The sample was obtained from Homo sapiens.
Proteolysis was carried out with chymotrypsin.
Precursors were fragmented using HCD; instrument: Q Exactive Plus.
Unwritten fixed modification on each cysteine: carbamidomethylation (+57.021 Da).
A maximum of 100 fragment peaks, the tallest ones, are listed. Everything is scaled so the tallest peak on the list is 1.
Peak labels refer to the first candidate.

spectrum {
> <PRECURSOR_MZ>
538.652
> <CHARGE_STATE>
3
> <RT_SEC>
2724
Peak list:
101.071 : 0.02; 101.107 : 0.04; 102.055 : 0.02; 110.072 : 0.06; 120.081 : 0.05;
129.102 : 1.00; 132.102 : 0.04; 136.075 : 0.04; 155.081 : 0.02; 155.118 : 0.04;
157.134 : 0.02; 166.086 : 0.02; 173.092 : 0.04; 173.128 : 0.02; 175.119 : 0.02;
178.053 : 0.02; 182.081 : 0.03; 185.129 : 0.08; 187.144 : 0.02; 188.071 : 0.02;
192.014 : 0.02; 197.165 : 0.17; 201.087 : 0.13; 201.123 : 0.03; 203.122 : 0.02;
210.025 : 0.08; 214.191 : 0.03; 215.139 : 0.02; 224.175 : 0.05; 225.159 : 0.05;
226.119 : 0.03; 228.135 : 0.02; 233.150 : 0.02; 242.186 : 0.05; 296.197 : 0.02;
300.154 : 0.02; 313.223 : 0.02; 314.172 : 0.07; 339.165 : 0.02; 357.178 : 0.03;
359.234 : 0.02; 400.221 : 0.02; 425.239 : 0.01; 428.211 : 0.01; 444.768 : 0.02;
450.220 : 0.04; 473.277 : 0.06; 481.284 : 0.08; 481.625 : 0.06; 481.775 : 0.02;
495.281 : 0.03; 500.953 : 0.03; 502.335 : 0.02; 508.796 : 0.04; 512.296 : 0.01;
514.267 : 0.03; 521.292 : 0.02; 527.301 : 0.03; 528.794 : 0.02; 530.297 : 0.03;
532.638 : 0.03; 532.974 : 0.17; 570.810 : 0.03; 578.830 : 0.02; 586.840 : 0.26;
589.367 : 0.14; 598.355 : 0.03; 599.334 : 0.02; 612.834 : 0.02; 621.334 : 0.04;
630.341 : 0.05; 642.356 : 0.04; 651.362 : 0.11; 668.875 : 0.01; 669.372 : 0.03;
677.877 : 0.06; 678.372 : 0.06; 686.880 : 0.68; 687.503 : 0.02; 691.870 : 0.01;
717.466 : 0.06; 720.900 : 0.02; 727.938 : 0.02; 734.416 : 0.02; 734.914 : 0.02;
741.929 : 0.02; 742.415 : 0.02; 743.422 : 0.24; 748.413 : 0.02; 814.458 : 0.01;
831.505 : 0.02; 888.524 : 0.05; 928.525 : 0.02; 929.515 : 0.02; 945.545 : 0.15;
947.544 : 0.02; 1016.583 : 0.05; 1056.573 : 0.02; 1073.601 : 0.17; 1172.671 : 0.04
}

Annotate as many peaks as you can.
- y1 +L, 132.102
- y2 +T, 233.150
- y4 +RL, 502.335
- y5 +S, 589.367
- y6 +K, 717.466
- y6++, 359.234
- y7 +N, 831.505
- y8 +G, 888.524
- y8++, 444.768
- y9 +G, 945.545
- y9++, 473.277
- y10 +A, 1016.583
- y10++, 508.796
- y11 +G, 1073.601
- y12 +V, 1172.671
- y12++, 586.840
- y13++ +E, 651.362
- y14++ +A, 686.880
- y15++ +I, 743.422
- b2 +KI, 242.186
- b3 +A, 313.223
- b6 +EVG, 598.355
- b15++, 741.929
- y2-H2O, 215.139
- y9-NH3, 928.525
- y11-NH3, 1056.573
- y11-NH3++, 528.794
- y13-H2O++, 642.356
- y14-H2O++, 677.877
- y14-NH3++, 678.372
- y15-H2O++, 734.416
- y15-NH3++, 734.914
- b2-H2O, 224.175
- b2-NH3, 225.159
- b3-NH3, 296.197
- b4-NH3, 425.239
- a1, 101.107
- a2, 214.191
- parent-NH3+++, 532.974
- internal IA-CO, 157.134
- internal AE-CO, 173.092
- internal IA, 185.129
- internal AE, 201.087
- internal VGA, 228.135
- internal AEV, 300.154
- internal IAE, 314.172
- internal AEVG, 357.178
- immonium E, 102.055

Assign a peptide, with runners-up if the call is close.
KIAEVGAGGNKSRLTL
Posterior probability: 0.90